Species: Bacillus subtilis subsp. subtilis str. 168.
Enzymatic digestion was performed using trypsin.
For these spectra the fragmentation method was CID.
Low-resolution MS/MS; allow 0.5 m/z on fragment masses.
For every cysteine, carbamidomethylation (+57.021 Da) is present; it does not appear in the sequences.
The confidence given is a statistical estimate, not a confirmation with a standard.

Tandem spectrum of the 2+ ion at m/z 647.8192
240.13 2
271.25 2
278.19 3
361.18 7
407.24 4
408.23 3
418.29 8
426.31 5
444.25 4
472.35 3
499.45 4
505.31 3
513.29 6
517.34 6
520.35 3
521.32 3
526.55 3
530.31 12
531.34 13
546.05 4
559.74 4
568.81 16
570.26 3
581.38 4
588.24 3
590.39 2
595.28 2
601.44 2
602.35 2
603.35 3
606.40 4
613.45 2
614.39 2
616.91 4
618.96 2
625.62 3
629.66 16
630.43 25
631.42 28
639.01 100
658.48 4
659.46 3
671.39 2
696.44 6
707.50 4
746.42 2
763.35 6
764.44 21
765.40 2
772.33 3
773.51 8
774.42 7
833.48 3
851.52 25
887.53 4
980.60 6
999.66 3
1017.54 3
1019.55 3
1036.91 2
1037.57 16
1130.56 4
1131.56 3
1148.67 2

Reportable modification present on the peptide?
No reportable modification.

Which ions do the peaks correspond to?
| m/z | ion |
|---|---|
| 240.13 | b3-H2O |
| 278.19 | y2 |
| 444.25 | b5 |
| 505.31 | y4 |
| 513.29 | b6-H2O |
| 531.34 | b6 |
| 568.81 | y11²⁺ |
| 570.26 | b7-H2O |
| 588.24 | b7 |
| 606.40 | y5 |
| 639.01 | precursor-H2O²⁺ |
| 671.39 | b8-H2O |
| 707.50 | y6 |
| 746.42 | y7-H2O |
| 764.44 | y7 |
| 765.40 | y7 13C |
| 772.33 | b9-H2O |
| 833.48 | y8-H2O |
| 851.52 | y8 |
| 887.53 | b10-NH3 |
| 980.60 | y9 |
| 1017.54 | b11 |
| 1019.55 | y10-H2O |
| 1037.57 | y10 |
| 1130.56 | b12-H2O |
| 1148.67 | b12 |

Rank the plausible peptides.
GTVGESGTTNLMK
Confidence: 99%

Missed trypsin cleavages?
No.

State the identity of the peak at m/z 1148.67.
m/z 1148.67 is identified as b12, representing the first 12 residues (GTVGESGTTNLM), charge 1+.